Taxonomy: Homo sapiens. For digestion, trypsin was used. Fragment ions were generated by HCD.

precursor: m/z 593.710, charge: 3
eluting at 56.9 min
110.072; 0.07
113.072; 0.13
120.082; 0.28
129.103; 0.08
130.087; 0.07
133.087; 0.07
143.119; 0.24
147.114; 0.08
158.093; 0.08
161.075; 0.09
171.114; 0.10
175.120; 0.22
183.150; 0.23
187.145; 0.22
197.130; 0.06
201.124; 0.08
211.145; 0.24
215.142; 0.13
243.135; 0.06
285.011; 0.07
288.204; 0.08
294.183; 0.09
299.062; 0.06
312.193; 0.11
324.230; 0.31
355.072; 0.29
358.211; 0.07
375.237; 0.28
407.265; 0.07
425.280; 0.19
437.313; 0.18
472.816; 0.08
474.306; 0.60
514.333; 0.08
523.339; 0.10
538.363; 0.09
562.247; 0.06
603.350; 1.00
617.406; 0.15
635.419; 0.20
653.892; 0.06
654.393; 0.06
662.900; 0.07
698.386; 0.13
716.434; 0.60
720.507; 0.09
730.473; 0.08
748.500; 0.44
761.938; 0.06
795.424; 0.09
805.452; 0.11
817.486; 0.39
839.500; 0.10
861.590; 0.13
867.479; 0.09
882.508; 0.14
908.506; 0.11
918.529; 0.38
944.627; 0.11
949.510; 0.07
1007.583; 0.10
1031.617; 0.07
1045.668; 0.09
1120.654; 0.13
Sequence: LPILPTLLTTLEVSLR
Reliability: 0.99
Runners-up: none in contention
Modifications: none
Calculated mass: 1778.0917 Da
Explained intensity: 67%
Cleavages seen: 13 of 15
Order not fixed by the main ion series: L1-P2, P5-T6
Annotated peaks: 175.120 (y1+); 288.204 (y2+); 375.237 (y3+); 474.306 (y4+); 603.350 (y5+); 716.434 (y6+); 817.486 (y7+); 918.529 (y8+); 1031.617 (y9+); 211.145 (b2+); 324.230 (b3+); 437.313 (b4+); 635.419 (b6+); 748.500 (b7+); 861.590 (b8+); 158.093 (y1-NH3+); 358.211 (y3-NH3+); 662.900 (y12-H2O++); 617.406 (b6-H2O+); 944.627 (b9-H2O+); 1045.668 (b10-H2O+); 183.150 (a2+); 720.507 (a7+); 187.145 (internal TL-CO); 197.130 (internal TL-H2O); 201.124 (internal SL); 215.142 (internal TL); 243.135 (internal LE); 294.183 (internal LPT-H2O); 312.193 (internal LPT); 425.280 (internal ILPT)